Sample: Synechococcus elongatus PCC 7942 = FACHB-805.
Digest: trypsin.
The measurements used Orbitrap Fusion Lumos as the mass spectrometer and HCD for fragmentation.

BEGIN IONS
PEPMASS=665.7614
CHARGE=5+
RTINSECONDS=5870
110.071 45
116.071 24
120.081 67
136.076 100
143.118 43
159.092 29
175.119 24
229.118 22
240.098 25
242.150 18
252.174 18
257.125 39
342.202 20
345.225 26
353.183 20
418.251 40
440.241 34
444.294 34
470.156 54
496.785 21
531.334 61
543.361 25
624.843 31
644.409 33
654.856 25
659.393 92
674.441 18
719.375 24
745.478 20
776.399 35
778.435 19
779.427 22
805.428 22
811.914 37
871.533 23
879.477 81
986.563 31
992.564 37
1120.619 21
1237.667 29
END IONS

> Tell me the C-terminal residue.
R = arginine.

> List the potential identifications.
(tmt)-TSLQYGIQQLVEIANEAGGHDNITVVAVR 0.99

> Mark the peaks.
110.071 -> imm. H, 136.076 -> imm. Y, 175.119 -> y_1, 229.118 -> int VE, 242.150 -> int LQ, 257.125 -> int QQ, 342.202 -> int LVE, 345.225 -> y_3, 418.251 -> b_2, 444.294 -> y_4, 531.334 -> b_3, 543.361 -> y_5, 644.409 -> y_6, 654.856 -> y_13^2, 659.393 -> b_4, 719.375 -> y_14^2, 776.399 -> y_15^2, 805.428 -> b_5-NH3, 811.914 -> y_16^2, 871.533 -> y_8, 879.477 -> b_6, 986.563 -> y_9, 992.564 -> b_7, 1120.619 -> b_8, 1237.667 -> y_12